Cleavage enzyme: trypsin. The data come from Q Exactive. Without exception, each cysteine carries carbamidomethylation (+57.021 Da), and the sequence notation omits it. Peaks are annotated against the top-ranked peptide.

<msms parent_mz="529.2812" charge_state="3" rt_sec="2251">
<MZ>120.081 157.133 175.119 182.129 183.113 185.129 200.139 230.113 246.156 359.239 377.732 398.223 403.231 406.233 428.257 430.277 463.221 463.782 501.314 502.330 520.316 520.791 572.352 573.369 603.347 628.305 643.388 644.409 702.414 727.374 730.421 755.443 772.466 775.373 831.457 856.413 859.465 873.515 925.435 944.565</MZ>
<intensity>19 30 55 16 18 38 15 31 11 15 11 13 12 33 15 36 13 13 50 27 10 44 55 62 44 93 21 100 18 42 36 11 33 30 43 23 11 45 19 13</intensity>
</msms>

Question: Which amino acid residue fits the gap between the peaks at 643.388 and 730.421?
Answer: The separation is 87.033, consistent with serine (S) at residue mass 87.032.

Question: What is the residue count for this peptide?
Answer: Peptide length = 16 residues.

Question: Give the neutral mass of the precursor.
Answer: 1584.822 Da, obtained as 3 × (m/z − 1.00728).

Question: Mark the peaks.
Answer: {"y1 +R": 175.119, "y2 +A": 246.156, "y3 +L": 359.239, "y4 +A": 430.277, "y5 +A": 501.314, "y6 +A": 572.352, "y7 +A": 643.388, "y8 +S": 730.421, "y9 +E": 859.465, "b6": 628.305, "b7 +V": 727.374, "b8 +E": 856.413, "b2-NH3++": 120.081, "b9-H2O": 925.435, "b9-H2O++": 463.221, "int. SAA": 230.113}

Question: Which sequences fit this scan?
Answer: RVAEGDVESAAAALAR (prob. 0.99)
Probable co-eluting peptide: LATQAATLLR [z=2] - b2 185.129, y5 573.369, y6 644.409, y7 772.466, y8 873.515